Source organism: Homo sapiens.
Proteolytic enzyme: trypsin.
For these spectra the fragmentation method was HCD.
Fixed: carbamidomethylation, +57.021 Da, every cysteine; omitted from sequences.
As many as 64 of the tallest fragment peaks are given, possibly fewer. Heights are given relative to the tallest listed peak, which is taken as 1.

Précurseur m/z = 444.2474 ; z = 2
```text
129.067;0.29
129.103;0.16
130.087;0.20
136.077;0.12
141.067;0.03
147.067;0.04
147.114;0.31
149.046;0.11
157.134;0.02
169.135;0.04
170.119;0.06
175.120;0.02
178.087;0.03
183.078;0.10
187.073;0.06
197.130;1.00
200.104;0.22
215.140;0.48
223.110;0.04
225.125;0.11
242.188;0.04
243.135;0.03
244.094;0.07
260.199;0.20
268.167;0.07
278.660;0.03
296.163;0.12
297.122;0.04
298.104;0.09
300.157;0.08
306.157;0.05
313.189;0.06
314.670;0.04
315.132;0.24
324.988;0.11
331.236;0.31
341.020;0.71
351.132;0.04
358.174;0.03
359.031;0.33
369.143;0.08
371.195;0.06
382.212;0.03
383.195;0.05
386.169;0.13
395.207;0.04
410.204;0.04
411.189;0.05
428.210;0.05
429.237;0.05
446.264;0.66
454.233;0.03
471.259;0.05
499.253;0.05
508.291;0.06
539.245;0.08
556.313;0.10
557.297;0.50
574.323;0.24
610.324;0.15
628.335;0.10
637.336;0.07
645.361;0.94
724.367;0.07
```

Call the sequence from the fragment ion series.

In neutral form, the 2+ precursor at m/z 444.2474 has a mass of 886.480 Da.

y-ion ladder, read starting at the C-terminus, from H2O plus a proton (19.018):
y1 147.114: +128.096 = K
y2 260.199: +113.085 = L/I
y3 331.236: +71.037 = A
y4 446.264: +115.028 = D
y5 574.323: +128.059 = Q
y6 645.361: +71.038 = A
From the last y ion to the intact peptide (MH+): 242.13 = tentatively E + L/I, or K + N, order unknown

The steps fix <242.13>AQDALK, where a mass stands for residues that they leave open. Any L could be I.

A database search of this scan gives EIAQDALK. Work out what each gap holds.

242.13 Da is EI, whose residues add up to 242.127.
The whole peptide comes to 886.476 Da, against 886.480 measured.

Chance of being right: 0.99
Fragment assignments:
m/z 129.103: y(1)-H2O
m/z 130.087: y(1)-NH3
m/z 147.114: y(1)
m/z 187.073: internal-DA
m/z 200.104: internal-AQ
m/z 215.140: a(2)
m/z 225.125: b(2)-H2O
m/z 242.188: y(2)-H2O
m/z 243.135: b(2)
m/z 244.094: internal-QD
m/z 260.199: y(2)
m/z 278.660: y(5)-H2O 2+
m/z 296.163: b(3)-H2O
m/z 300.157: internal-DAL
m/z 313.189: internal-IAQ
m/z 314.670: y(6)-NH3 2+
m/z 315.132: internal-AQD
m/z 331.236: y(3)
m/z 386.169: internal-AQDA
m/z 429.237: y(4)-NH3
m/z 446.264: y(4)
m/z 539.245: b(5)-H2O
m/z 556.313: y(5)-H2O
m/z 557.297: y(5)-NH3
m/z 574.323: y(5)
m/z 628.335: y(6)-NH3
m/z 645.361: y(6)